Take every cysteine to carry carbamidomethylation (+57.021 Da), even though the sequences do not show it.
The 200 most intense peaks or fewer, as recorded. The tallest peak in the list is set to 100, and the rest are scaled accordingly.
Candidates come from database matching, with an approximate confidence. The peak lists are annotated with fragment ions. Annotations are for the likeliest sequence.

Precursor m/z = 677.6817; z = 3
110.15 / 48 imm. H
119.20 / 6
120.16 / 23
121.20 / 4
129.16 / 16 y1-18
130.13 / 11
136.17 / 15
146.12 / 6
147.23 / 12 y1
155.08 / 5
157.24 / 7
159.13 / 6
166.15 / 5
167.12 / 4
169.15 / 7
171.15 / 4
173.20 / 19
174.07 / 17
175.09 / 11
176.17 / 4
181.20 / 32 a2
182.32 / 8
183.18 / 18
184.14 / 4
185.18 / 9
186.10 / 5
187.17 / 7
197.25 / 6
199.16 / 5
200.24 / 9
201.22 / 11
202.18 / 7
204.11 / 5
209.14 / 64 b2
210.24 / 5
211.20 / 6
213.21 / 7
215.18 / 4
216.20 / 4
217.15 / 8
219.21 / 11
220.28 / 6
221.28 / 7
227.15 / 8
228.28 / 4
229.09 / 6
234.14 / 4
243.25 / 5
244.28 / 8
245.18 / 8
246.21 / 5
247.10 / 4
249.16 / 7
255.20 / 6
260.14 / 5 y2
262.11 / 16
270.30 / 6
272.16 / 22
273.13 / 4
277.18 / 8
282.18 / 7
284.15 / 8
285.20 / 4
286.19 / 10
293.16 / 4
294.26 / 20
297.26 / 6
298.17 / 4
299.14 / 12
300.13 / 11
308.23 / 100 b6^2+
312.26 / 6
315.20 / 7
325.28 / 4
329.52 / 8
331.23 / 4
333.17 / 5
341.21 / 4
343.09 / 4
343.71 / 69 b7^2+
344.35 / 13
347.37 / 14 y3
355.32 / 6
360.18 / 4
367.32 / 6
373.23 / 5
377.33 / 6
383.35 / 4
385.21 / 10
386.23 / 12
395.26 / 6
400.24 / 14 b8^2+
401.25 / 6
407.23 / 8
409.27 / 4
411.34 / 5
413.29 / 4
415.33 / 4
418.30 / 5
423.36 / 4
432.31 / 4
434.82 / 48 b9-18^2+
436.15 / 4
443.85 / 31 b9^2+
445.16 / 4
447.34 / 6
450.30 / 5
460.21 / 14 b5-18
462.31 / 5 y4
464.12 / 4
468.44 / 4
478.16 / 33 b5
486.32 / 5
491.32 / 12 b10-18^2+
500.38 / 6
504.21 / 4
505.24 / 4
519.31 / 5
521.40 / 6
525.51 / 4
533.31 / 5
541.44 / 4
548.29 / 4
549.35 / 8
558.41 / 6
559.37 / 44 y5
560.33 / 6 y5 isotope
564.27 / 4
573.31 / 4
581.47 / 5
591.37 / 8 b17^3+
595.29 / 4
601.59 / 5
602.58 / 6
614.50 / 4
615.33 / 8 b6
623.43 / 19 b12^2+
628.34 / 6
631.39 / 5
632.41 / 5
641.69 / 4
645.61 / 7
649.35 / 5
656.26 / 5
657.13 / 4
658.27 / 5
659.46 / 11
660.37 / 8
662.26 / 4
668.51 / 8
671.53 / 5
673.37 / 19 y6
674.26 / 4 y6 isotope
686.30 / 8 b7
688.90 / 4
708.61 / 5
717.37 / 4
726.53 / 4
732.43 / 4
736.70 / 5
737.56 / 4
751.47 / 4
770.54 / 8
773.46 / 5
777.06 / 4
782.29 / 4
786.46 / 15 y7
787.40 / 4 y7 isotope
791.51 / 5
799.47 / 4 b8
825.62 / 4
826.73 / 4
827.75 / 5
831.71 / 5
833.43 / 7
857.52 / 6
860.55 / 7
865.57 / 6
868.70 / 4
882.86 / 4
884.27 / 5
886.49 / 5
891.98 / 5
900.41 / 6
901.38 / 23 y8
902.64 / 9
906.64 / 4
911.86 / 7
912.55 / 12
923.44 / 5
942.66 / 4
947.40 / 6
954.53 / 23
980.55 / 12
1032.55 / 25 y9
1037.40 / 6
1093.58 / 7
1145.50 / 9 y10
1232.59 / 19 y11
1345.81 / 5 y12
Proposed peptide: HAPATHAISLMDLNPDSLK
Reliability: almost certain, 99%
PTMs: none
Intensity explained: 40%
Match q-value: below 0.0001
Observed mass: 2030.023 Da
Residues whose order the peaks leave open: H1-A2, P3-T5

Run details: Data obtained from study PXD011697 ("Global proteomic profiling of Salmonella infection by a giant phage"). Sample: Salmonella phage SPN3US. Sample details: material: cells; medium: M9CA medium with glucose. Proteins were subjected to digestion with trypsin. The peptides were measured on Orbitrap Fusion Lumos. Fragment tolerance: 0.5 m/z.